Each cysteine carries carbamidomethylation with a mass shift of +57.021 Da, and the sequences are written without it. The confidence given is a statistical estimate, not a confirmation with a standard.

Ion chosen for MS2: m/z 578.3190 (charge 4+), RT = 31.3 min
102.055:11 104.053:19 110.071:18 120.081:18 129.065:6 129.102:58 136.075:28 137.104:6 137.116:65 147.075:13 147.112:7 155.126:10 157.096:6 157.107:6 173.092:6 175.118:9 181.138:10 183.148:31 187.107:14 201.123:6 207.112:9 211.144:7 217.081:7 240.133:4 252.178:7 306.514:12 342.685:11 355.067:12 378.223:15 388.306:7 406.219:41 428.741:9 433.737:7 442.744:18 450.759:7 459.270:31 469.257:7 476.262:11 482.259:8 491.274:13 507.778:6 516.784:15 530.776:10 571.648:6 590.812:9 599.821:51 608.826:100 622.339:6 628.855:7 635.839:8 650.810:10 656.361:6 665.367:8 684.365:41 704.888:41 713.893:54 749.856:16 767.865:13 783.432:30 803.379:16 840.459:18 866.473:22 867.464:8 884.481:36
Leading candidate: IGRIEDVTPIPSDSTRRKGGR - very likely
Elemental formula: C96H168N34O32
Calculated mass: 2309.2564 Da
Bonds covered: 8 of 20
Observed mass: 2309.247 Da
Peak labels: [(608.826, "y11++"), (713.893, "y13++"), (599.821, "y11-H2O++"), (684.365, "b6"), (406.219, "y11+++"), (704.888, "y13-H2O++"), (884.481, "b8"), (183.148, "internal PI-CO"), (459.270, "y8++"), (783.432, "b7"), (866.473, "b8-H2O"), (442.744, "b8++"), (516.784, "y9++"), (491.274, "b9++"), (306.514, "y8+++"), (476.262, "y13+++"), (102.055, "E immonium"), (342.685, "b6++"), (175.118, "y1"), (482.259, "b9-H2O++"), (665.367, "y12++"), (211.144, "internal PI"), (450.759, "y8-NH3++"), (433.737, "b8-H2O++"), (507.778, "y9-H2O++"), (157.107, "y1-H2O"), (201.123, "internal VT"), (656.361, "y12-H2O++")]

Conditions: The specimen is from Homo sapiens. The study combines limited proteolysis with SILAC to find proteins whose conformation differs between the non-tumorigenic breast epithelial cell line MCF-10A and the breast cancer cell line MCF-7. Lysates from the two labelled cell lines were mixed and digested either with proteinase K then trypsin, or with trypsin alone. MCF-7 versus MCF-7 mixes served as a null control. Conditions of this sample: material: cell lysate; method: SILAC, Q Exactive; silac pair: MCF-10A vs MCF-7. Protease for the digest: trypsin. The fragments were produced by HCD.